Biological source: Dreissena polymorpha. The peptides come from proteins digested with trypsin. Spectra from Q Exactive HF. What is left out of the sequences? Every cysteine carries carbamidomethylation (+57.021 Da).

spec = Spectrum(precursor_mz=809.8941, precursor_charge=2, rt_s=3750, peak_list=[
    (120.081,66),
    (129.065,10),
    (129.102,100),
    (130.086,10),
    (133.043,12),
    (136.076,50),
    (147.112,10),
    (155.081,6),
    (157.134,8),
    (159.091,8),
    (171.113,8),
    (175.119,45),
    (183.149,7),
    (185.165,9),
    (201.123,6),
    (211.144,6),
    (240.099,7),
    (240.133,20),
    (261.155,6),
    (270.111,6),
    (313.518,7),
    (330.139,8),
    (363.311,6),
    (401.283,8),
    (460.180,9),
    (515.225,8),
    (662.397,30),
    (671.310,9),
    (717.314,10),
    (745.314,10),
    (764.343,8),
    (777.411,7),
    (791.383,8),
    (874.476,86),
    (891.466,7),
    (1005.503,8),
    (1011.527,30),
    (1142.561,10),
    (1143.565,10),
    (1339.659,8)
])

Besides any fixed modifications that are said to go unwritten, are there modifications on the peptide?
No.

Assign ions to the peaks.
y8+ 874.48 | imm F 120.08 | y1+ 175.12 | y6+ 662.40 | y9+ 1011.53 | internal-GA 129.07 | y10+ iso1 1143.57 | b7+ 745.31 | a7+ 717.31 | y10+ 1142.56 | b5-NH3+ 460.18 | b4+ 330.14 | y7+ 777.41

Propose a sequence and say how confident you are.
SGANFMHPDGAFLVR
Confidence in the match: firm

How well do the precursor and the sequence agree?
A theoretical m/z of 809.8934 puts the error at +0.9 ppm.

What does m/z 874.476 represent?
The identity of the m/z 874.476 peak is y8+: the last 8 residues (PDGAFLVR), charge 1+.